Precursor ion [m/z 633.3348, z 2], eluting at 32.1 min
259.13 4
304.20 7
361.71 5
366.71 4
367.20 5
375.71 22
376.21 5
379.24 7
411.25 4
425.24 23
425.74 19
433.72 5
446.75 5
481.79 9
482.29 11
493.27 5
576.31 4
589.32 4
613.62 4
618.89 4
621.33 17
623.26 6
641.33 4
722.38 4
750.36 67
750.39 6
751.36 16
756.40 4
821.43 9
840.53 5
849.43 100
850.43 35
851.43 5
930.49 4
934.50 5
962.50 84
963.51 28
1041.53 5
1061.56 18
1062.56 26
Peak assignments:
304.20 → y2
379.24 → b4
493.27 → b5
621.33 → b6
750.36 → b7
375.71 → b7²⁺
849.43 → b8
425.24 → b8²⁺
962.50 → b9
481.79 → b9²⁺
1061.56 → b10
756.40 → y6-NH3
722.38 → a7
821.43 → a8
934.50 → a9
850.43 → b8 13C
963.51 → b9 13C
Rank 1: HGLANQEVLVW [high, 99%]
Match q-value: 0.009
Protein: Citrate synthase, mitochondrial (CS, O75390)
Species: Homo sapiens
Order taken from the database: H1-A4

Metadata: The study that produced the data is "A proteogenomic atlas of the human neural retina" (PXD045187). The biological material was derived from Homo sapiens. Retina homogenised, reduced/alkylated, in-solution digestion with trypsin, chymotrypsin or LysC+AspN; Evosep One C18 (30 samples/day), timsTOF Pro 2, positive mode dda-PASEF. Sample conditions: material: neural retina; clinical group: healthy (no visual impairment). The protein sample was treated with chymotrypsin for digestion. Spectra from timsTOF Pro 2. Expect fragment mass errors of up to 0.5 m/z.